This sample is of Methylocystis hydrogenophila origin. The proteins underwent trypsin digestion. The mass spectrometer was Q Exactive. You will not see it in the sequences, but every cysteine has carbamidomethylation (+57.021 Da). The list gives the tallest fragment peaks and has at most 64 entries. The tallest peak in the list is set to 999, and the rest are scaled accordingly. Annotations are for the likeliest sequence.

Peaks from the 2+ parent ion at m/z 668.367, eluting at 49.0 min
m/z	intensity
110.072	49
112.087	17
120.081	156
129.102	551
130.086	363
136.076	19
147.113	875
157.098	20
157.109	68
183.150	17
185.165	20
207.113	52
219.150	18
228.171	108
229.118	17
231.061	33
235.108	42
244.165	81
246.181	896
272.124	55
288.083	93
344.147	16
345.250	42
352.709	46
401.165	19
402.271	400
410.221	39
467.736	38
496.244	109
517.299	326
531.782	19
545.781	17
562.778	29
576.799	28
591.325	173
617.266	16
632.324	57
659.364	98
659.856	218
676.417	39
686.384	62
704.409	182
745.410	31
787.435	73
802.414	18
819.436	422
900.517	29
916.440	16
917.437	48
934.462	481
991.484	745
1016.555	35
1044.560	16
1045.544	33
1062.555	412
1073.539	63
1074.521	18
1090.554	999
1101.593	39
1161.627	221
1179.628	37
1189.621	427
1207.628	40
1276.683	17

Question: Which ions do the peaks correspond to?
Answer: y1 +K = 147.11 | y2 +V = 246.18 | y3 +V = 345.25 | y4 +G = 402.27 | y5 +D = 517.30 | y6 +D = 632.32 | y7 +I = 745.41 | y10 +SAL = 1016.56 | y11 +Y = 1179.63 | b5 = 591.33 | b6 +I = 704.41 | b6++ = 352.71 | b7 +D = 819.44 | b7++ = 410.22 | b8 +D = 934.46 | b8++ = 467.74 | b9 +G = 991.48 | b9++ = 496.24 | b10 +V = 1090.55 | b10++ = 545.78 | b11 +V = 1189.62 | y1-H2O = 129.10 | y1-NH3 = 130.09 | y2-H2O = 228.17 | b7-NH3 = 802.41 | b8-NH3 = 917.44 | a6 = 676.42 | a10 = 1062.56 | a11 = 1161.63 | prec-H2O++ = 659.36 | prec-NH3++ = 659.86 | int GV = 157.10 | int ID = 229.12 | int DD = 231.06 | int DGV = 272.12 | int DDG = 288.08 | int IDD = 344.15 | int IDDG = 401.17 | immonium R-NH3 = 112.09 | immonium Y = 136.08

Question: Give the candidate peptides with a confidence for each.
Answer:
- RYSALIDDGVVK (prob. 99%)

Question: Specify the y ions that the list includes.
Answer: y1, y2, y3, y4, y5, y6, y7, y10 and y11.

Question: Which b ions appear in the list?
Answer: b5, b6, b7, b8, b9, b10 and b11.

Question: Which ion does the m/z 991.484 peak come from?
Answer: mz=991.484; ion=b9; description=the first 9 residues (RYSALIDDG), charge 1+